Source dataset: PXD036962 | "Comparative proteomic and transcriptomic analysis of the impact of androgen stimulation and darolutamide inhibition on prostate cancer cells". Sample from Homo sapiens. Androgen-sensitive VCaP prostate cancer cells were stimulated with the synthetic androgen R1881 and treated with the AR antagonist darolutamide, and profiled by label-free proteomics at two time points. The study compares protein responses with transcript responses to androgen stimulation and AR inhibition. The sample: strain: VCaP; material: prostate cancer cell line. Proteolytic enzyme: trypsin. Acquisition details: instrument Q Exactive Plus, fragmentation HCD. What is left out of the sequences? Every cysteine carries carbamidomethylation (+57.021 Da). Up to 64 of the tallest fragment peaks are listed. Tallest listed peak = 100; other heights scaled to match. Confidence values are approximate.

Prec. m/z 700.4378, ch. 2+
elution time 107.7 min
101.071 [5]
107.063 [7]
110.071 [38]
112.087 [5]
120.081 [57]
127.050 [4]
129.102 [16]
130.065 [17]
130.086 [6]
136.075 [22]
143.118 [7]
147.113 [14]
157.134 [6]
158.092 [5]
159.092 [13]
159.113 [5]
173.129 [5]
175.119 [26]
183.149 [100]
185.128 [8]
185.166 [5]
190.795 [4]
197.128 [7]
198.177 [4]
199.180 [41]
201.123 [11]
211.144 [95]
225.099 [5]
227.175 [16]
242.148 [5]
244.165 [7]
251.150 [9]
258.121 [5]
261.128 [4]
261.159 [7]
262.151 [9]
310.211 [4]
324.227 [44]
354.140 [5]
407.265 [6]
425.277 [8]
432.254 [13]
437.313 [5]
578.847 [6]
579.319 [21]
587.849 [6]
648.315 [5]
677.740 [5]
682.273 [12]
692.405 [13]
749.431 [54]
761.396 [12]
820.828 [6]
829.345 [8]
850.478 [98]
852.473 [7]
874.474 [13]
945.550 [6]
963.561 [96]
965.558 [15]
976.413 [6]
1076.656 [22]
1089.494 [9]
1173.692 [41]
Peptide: LLPLLTGLFAVSR
Assignment confidence: 0.99
Alternatives: none
PTMs: none; Formula: C67H114N16O16; Mass error: +0.8 ppm; Bonds covered: 10 of 12; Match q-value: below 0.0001; Neutral mass: 1398.861 Da; Order not shown by the fragments: A10-V11
Interpreted peaks:
101.071 [5] = unassigned
107.063 [7] = unassigned
110.071 [38] = unassigned
112.087 [5] = R-NH3 immonium
120.081 [57] = F immonium
127.050 [4] = unassigned
129.102 [16] = unassigned
130.065 [17] = unassigned
130.086 [6] = unassigned
136.075 [22] = unassigned
143.118 [7] = unassigned
147.113 [14] = unassigned
157.134 [6] = unassigned
158.092 [5] = y1-NH3
159.092 [13] = unassigned
159.113 [5] = unassigned
173.129 [5] = unassigned
175.119 [26] = y1
183.149 [100] = internal LP-CO
185.128 [8] = unassigned
185.166 [5] = unassigned
190.795 [4] = unassigned
197.128 [7] = unassigned
198.177 [4] = unassigned
199.180 [41] = a2
201.123 [11] = unassigned
211.144 [95] = internal LP
225.099 [5] = unassigned
227.175 [16] = b2
242.148 [5] = unassigned
244.165 [7] = unassigned
251.150 [9] = unassigned
258.121 [5] = unassigned
261.128 [4] = unassigned
261.159 [7] = internal LF
262.151 [9] = y2
310.211 [4] = unassigned
324.227 [44] = b3
354.140 [5] = unassigned
407.265 [6] = unassigned
425.277 [8] = internal PLLT
432.254 [13] = y4
437.313 [5] = b4
578.847 [6] = unassigned
579.319 [21] = y5
587.849 [6] = unassigned
648.315 [5] = unassigned
677.740 [5] = unassigned
682.273 [12] = unassigned
692.405 [13] = y6
749.431 [54] = y7
761.396 [12] = unassigned
820.828 [6] = unassigned
829.345 [8] = unassigned
850.478 [98] = y8
852.473 [7] = unassigned
874.474 [13] = unassigned
945.550 [6] = y9-H2O
963.561 [96] = y9
965.558 [15] = unassigned
976.413 [6] = unassigned
1076.656 [22] = y10
1089.494 [9] = unassigned
1173.692 [41] = y11